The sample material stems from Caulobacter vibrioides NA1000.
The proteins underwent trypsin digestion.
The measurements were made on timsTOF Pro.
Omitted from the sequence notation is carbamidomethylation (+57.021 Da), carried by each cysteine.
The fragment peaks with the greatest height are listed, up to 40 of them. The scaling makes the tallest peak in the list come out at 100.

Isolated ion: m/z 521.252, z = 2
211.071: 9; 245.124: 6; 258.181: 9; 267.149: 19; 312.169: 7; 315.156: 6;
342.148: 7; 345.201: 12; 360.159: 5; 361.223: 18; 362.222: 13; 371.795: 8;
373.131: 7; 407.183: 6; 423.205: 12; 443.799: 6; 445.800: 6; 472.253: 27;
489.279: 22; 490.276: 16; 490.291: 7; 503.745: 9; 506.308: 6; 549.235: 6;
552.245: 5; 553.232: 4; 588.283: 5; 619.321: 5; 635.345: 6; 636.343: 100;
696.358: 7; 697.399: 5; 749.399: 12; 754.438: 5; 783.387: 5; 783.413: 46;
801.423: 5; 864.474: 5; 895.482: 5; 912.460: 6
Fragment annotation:
361.223,y3 +VSR
489.279,y4 +Q
636.343,y5 +F
783.413,y6 +F
912.460,y7 +E
553.232,b4
245.124,y2-NH3
472.253,y4-NH3
619.321,y5-NH3
423.205,int FFQ
552.245,int EFFQ
Call: (ac)-SEFFQVSR
Probability: 99%
Chemical formula: C47H68N12O15 | Matched intensity: 53% | Bonds covered: 5 of 7 | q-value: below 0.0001 | Protein match: Cell division protein FtsX (ftsX, A0A0H3C8Q6) | Measured neutral mass: 1040.489 Da | Residues the ladder does not order: V6-R8